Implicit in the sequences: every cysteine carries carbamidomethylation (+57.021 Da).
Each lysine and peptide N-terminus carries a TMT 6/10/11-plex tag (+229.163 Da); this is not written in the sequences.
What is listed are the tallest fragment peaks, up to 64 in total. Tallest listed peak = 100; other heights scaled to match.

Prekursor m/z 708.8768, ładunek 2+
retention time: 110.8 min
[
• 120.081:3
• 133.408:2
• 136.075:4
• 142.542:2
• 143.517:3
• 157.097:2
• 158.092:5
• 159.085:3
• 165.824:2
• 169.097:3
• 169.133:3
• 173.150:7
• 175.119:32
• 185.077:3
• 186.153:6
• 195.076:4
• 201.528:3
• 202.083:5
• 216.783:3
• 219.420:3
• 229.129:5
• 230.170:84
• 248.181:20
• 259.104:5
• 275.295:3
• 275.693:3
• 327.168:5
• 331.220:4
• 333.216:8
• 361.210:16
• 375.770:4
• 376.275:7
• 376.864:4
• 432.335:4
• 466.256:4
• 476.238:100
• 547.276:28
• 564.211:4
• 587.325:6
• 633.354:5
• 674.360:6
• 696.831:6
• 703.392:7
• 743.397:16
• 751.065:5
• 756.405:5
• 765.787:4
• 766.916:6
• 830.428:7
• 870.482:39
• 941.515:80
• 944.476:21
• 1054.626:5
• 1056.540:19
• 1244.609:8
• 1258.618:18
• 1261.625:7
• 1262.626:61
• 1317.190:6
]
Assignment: MDAPVSGGVGAAR, probability 0.99
Modifications: only the fixed ones | Elemental formula: C56[13C]4H102N17[15N]O19S | Monoisotopic mass: 1415.7394 Da | Mass error: -0.2 ppm | Explained intensity: 66% | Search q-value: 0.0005 | Source protein: 3-hydroxyisobutyrate dehydrogenase, mitochondrial (HIBADH, P31937) | Location: 155-167 | Taxon: Homo sapiens | Measured neutral mass: 1415.739 Da | Cleavage: one end was not made by the enzyme | Order taken from the database: P4-V5, V9-A12
Explained peaks: 476.238 (b2); 230.170 (cleaved tag); 941.515 (y11); 870.482 (y10); 175.119 (y1); 547.276 (b3); 944.476 (b8); 1056.540 (y12); 743.397 (b5); 361.210 (b1); 333.216 (a1); 830.428 (b6); 674.360 (y8); 587.325 (y7); 229.129 (y2-NH3); 756.405 (y9-NH3); 158.092 (y1-NH3); 202.083 (internal SGG); 169.097 (internal AP); 157.097 (internal GV)

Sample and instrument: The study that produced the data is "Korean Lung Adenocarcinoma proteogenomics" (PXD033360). The sample was obtained from Homo sapiens. Sample details: material: lung tissue; clinical group: never-smoker lung adenocarcinoma without EGFR or ALK alteration; extract: tryptic peptides, high-pH reversed-phase fraction, global proteome; fraction: 10. Peptides were produced with trypsin as the protease. Instrument used: Q Exactive. Fragmentation used: HCD.